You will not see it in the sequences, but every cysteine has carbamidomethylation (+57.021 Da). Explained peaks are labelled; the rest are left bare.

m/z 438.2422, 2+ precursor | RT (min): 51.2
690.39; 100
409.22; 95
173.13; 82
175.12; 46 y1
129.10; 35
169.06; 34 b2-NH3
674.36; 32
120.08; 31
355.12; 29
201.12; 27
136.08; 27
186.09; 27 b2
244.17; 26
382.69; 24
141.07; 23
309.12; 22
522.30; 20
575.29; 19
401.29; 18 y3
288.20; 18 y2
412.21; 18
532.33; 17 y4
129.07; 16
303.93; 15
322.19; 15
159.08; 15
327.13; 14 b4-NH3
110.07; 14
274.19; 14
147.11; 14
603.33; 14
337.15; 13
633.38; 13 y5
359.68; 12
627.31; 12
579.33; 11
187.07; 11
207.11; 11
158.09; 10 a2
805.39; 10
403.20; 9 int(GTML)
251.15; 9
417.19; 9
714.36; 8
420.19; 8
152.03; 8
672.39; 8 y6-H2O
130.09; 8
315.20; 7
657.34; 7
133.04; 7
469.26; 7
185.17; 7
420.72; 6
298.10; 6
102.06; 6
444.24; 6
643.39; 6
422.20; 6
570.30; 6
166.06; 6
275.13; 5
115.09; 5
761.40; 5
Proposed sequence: GQGTMLLR
Confidence in the match: very strong, 99%
Modified residues: none | Calculated monoisotopic mass: 874.4695 Da | Precursor mass error: +0.4 ppm | Intensity explained: 18% | Bond coverage: 6 of 7 | Source protein: Chondroitin sulfate proteoglycan 4 (Cspg4, Q8VHY0) | Species: Mus musculus | Order not fixed by the main ion series: G1-Q2
Likely also present: SLVMEAPK [z=2] - y1 (147.11) | b2 (201.12) | y2 (244.17) | y3 (315.20) | y4 (444.24) | y5 (575.29) | y6 (674.36)

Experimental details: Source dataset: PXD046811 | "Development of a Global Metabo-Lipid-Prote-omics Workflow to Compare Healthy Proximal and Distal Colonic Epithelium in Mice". This sample is of Mus musculus origin. Recorded for this sample: genotype: wild type; health: healthy. Protease for the digest: trypsin. Instrument: Q Exactive HF-X (fragmentation by HCD).